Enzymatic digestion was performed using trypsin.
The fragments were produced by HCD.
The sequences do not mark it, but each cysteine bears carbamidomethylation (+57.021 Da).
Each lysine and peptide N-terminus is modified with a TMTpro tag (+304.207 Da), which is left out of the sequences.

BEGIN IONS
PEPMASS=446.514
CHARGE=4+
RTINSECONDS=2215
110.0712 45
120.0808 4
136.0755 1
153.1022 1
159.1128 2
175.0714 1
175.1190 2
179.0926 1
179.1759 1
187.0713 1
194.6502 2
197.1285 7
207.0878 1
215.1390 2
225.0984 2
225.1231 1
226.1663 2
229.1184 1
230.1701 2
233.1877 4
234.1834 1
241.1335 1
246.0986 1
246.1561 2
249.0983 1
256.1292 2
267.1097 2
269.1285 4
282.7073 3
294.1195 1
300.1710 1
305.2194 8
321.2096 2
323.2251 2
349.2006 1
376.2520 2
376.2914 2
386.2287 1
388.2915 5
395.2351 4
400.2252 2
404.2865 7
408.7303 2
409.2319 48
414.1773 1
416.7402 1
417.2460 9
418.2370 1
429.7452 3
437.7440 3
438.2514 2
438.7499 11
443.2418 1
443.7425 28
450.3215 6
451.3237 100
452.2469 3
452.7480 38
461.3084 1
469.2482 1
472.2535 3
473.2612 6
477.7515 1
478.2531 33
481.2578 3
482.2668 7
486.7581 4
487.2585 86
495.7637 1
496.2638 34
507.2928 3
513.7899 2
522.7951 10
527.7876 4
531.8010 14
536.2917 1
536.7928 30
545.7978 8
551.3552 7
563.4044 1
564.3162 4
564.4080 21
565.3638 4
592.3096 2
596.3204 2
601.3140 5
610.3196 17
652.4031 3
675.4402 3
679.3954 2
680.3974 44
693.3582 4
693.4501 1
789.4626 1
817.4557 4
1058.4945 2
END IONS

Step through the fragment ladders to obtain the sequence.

Neutral mass 1782.027 Da (precursor m/z 446.514, 4+).

y series, read from the C-terminus, starting from water plus a proton (19.018):
y1 451.3237: +432.3059 = K(+304.21)
y2 564.4080: +113.0843 = L/I
y3 693.4501: +129.0421 = E
From: last y ion; to: whole peptide (MH+); difference: 1089.58 = a gap that this step does not resolve

With a proton (1.007) as the starting point, the b ladder from the N-terminus reads:
b1 404.2865: +403.2792 = V with the terminal +304.21
b2 551.3552: +147.0687 = F
b3 680.3974: +129.0422 = E
b4 817.4557: +137.0583 = H

Joining the ladders at b 817.4557 and y 693.4501: 273.14 = a gap that this step does not resolve

Partial sequence: VFEH[273.14]ELK. I and L are not distinguished.

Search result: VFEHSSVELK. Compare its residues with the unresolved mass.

The gap of 273.14 is SSV, calculated 273.132.
The peptide's calculated mass is 1782.017 Da.

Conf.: 90%
Assigned peaks: 110.0712 H immonium, 120.0808 F immonium, 175.0714 internal SS, 207.0878 internal HS-H2O, 225.0984 internal HS, 226.1663 y1++, 229.1184 internal VE, 249.0983 internal EH-H2O, 267.1097 internal EH, 282.7073 y2++, 376.2914 a1, 400.2252 b4-H2O++, 404.2865 b1, 409.2319 b4++, 414.1773 internal FEH, 443.7425 b5-H2O++, 451.3237 y1, 452.7480 b5++, 487.2585 b6-H2O++, 496.2638 b6++, 536.7928 b7-H2O++, 545.7978 b7++, 551.3552 b2, 564.4080 y2, 601.3140 b8-H2O++, 610.3196 b8++, 652.4031 a3, 675.4402 y3-H2O, 680.3974 b3, 693.4501 y3, 789.4626 a4, 817.4557 b4